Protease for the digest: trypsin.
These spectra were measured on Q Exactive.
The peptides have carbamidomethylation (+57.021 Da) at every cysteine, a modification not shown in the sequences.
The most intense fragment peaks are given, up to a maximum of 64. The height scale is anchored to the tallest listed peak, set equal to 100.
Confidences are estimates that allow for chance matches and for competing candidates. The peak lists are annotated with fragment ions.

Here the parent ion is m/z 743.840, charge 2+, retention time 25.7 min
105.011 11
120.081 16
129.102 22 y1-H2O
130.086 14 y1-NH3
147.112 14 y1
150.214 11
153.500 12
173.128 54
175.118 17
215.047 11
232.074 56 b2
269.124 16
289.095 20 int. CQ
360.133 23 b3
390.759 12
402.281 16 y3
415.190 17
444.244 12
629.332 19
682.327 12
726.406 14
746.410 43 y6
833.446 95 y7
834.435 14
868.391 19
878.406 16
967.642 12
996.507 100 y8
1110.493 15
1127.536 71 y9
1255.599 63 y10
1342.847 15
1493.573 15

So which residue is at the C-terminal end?
K = lysine.

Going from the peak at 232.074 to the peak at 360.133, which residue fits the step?
Subtraction gives 128.059, which matches the residue mass of glutamine (Q) (128.059).

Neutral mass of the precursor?
It comes to 1485.665 Da, via (m/z − 1.00728) × 2.

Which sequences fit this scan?
ACQMYSTNEVRK 99%

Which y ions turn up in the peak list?
y1, y3, y6, y7, y8, y9 and y10.

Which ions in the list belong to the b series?
b2 and b3.

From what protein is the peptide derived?
MRPS22 (MEDL_51162, A0A8S3U5S4), residues 112 to 123 (not unique: other genes encoding it, 1).